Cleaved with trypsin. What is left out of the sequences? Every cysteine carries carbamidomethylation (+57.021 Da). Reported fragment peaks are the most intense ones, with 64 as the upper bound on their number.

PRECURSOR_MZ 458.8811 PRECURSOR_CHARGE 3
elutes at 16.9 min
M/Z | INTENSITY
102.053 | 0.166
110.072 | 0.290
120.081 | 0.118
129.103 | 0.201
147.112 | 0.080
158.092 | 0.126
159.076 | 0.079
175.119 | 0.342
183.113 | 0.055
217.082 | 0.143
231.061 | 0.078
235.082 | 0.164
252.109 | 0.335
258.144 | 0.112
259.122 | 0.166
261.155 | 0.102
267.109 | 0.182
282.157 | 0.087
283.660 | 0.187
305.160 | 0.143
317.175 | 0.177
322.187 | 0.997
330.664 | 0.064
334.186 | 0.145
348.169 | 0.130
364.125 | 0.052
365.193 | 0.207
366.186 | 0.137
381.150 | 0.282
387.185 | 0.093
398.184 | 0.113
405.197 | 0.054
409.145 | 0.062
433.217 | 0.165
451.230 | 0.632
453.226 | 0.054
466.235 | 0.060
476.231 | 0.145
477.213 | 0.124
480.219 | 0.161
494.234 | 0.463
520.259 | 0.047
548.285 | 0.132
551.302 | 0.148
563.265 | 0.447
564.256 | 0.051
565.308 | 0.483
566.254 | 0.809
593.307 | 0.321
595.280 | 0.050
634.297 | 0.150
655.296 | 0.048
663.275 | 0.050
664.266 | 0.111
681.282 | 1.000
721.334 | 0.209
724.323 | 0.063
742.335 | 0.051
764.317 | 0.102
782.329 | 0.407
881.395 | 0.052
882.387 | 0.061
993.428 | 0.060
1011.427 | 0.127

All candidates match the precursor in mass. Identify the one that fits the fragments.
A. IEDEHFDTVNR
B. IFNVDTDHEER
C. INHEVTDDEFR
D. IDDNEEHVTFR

The answer is C, INHEVTDDEFR.

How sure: very strong
Peak assignments:
175.119 → y1
322.187 → y2
451.230 → y3
566.254 → y4
681.282 → y5
782.329 → y6
881.395 → y7
365.193 → b3
494.234 → b4
593.307 → b5
405.197 → b7^2
158.092 → y1-NH3
305.160 → y2-NH3
433.217 → y3-H2O
663.275 → y5-H2O
764.317 → y6-H2O
348.169 → b3-NH3
477.213 → b4-NH3
565.308 → a5
217.082 → int TD
231.061 → int DD
252.109 → int NH
267.109 → int HE
381.150 → int NHE
480.219 → int NHEV
102.053 → immonium E
110.072 → immonium H
120.081 → immonium F